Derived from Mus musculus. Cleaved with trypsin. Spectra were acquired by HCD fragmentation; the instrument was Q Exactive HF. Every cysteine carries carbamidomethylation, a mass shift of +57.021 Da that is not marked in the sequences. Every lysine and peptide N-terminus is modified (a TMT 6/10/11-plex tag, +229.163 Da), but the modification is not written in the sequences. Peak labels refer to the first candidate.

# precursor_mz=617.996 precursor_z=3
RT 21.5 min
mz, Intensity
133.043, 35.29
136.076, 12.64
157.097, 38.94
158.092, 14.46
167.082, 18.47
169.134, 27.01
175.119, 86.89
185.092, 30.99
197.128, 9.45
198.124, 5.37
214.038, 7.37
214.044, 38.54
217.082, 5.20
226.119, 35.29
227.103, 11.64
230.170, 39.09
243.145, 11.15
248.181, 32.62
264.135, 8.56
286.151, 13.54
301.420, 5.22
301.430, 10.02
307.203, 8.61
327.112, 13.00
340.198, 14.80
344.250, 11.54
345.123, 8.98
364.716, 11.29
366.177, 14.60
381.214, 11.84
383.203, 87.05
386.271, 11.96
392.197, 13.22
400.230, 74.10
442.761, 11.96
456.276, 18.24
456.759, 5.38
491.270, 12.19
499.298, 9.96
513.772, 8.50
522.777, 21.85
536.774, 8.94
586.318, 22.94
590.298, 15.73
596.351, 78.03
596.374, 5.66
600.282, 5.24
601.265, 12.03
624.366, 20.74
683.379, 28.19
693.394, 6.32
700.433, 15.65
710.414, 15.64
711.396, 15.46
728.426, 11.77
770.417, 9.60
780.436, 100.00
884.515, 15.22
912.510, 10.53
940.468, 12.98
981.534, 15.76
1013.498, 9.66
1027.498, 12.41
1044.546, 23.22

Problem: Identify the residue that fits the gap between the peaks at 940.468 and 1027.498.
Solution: Measured gap 87.030 versus residue mass 87.032: a match to serine (S).

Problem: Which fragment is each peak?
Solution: [(780.436, "y7"), (383.203, "y3-NH3"), (175.119, "y1"), (596.351, "y5"), (400.230, "y3"), (230.170, "intact tag"), (157.097, "internal SP-CO"), (133.043, "immonium C(cam)"), (226.119, "internal PQ"), (185.092, "internal SP"), (683.379, "y6"), (169.134, "internal PV-CO"), (624.366, "b4-NH3"), (167.082, "internal SP-H2O"), (456.276, "b2-NH3"), (700.433, "a5"), (710.414, "b5-H2O"), (711.396, "b5-NH3"), (884.515, "a7"), (158.092, "y1-NH3"), (286.151, "y2-NH3"), (327.112, "internal PSC-H2O"), (940.468, "y8"), (1027.498, "y9"), (386.271, "b1"), (381.214, "internal PSPV"), (728.426, "b5"), (364.716, "b5++"), (912.510, "b7"), (499.298, "y4"), (197.128, "internal PV"), (345.123, "internal PSC"), (536.774, "b8++"), (456.759, "b7++"), (198.124, "internal PQ-CO")]

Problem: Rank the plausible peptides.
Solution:
- RSPASPSCPSPVPQR [99%]

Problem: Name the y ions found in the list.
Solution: y1, y3, y4, y5, y6, y7, y8 and y9.

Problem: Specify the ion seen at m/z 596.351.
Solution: That's y5 at m/z 596.351, in other words the last 5 residues (PVPQR), charge 1+.

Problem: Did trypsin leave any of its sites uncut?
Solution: 1, C-terminal to R1.

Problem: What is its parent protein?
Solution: TANK-binding kinase 1-binding protein 1 (Tbkbp1, A2A9T0), residues 384 to 398.